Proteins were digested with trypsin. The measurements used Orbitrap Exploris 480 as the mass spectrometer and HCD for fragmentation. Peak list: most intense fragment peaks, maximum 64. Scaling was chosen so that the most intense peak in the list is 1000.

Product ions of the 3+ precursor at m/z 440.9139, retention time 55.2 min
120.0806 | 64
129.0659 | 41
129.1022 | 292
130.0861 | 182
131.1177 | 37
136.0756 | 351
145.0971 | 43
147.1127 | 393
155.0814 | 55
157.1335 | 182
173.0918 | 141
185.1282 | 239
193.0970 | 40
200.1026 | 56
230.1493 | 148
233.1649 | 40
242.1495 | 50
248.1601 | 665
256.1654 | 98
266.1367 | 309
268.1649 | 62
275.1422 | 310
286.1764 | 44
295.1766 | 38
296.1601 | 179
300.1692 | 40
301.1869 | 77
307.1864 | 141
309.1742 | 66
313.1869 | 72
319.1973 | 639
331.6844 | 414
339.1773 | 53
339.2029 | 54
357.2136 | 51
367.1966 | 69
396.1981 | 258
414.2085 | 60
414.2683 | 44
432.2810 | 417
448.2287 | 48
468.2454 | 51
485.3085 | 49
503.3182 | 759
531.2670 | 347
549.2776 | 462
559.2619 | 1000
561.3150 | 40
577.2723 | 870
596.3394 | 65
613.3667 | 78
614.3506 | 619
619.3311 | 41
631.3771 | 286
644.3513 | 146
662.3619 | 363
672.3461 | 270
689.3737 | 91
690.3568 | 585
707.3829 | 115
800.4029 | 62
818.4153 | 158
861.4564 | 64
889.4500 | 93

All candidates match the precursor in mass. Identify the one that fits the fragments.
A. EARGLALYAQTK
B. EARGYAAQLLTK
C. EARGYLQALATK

Best fit: C
The b and y ions that match come to 4 for A, 5 for B and 12 for C.

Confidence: 0.99
Peak assignments: 129.1022 is y1-H2O, 130.0861 is y1-NH3, 136.0756 is Y immonium, 147.1127 is y1, 157.1335 is AL-CO internal, 173.0918 is a2, 185.1282 is AL internal, 200.1026 is QA internal, 230.1493 is y2-H2O, 242.1495 is LQ internal, 248.1601 is y2, 256.1654 is ALA internal, 268.1649 is LAT-H2O internal, 286.1764 is LAT internal, 301.1869 is y3-H2O, 307.1864 is y6-H2O++, 313.1869 is LQA internal, 319.1973 is y3, 339.1773 is b3-H2O, 357.2136 is ALAT internal, 396.1981 is b4-H2O, 414.2085 is b4, 414.2683 is y4-H2O, 432.2810 is y4, 448.2287 is ARGY internal, 485.3085 is y5-H2O, 503.3182 is y5, 549.2776 is a5, 559.2619 is b5-H2O, 577.2723 is b5, 596.3394 is y11++, 613.3667 is y6-H2O, 614.3506 is y6-NH3, 631.3771 is y6, 662.3619 is a6, 672.3461 is b6-H2O, 690.3568 is b6, 800.4029 is b7-H2O, 818.4153 is b7, 861.4564 is a8, 889.4500 is b8